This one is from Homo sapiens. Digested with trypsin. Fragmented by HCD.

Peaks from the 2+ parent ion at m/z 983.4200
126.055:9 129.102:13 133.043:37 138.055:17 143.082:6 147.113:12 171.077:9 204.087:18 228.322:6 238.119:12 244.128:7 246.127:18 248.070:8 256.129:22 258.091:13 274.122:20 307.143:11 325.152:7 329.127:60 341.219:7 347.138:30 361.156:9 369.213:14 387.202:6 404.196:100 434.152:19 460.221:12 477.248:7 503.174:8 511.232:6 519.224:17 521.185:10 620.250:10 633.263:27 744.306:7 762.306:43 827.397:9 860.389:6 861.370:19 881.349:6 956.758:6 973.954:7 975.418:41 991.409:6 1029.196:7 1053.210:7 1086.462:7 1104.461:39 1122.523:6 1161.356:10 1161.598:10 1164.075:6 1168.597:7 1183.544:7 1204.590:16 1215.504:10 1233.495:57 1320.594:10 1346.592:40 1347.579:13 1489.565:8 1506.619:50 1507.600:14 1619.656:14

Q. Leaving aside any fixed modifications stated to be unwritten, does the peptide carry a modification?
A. Yes. Modification list: carbamidomethylation on C3, carbamidomethylation on C5 and carbamidomethylation on C15.

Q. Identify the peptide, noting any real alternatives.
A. VSC(+57.02)LC(+57.02)LEENVENDPC(+57.02)K - 99%

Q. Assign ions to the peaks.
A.
mz,ion
129.102,y1-H2O
133.043,Imm-C(cam)
147.113,y1
246.127,internal-C(+57.02)L-CO
248.070,internal-SC(+57.02)
258.091,internal-PC(+57.02)
274.122,internal-C(+57.02)L
307.143,y2
329.127,b3-H2O
347.138,b3
361.156,internal-SC(+57.02)L
387.202,internal-LC(+57.02)L
404.196,y3
434.152,internal-C(+57.02)LC(+57.02)
460.221,b4
519.224,y4
521.185,internal-SC(+57.02)LC(+57.02)
620.250,b5
633.263,y5
744.306,y6-H2O
762.306,y6
861.370,y7
975.418,y8
991.409,b8
1086.462,y9-H2O
1104.461,y9
1215.504,y10-H2O
1233.495,y10
1346.592,y11
1506.619,y12

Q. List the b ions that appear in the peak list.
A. b3, b4, b5 and b8.

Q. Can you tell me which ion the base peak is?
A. The signal at m/z 404.196 corresponds to y3, namely the last 3 residues (PCK), charge 1+.

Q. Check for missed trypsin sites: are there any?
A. Count: 0.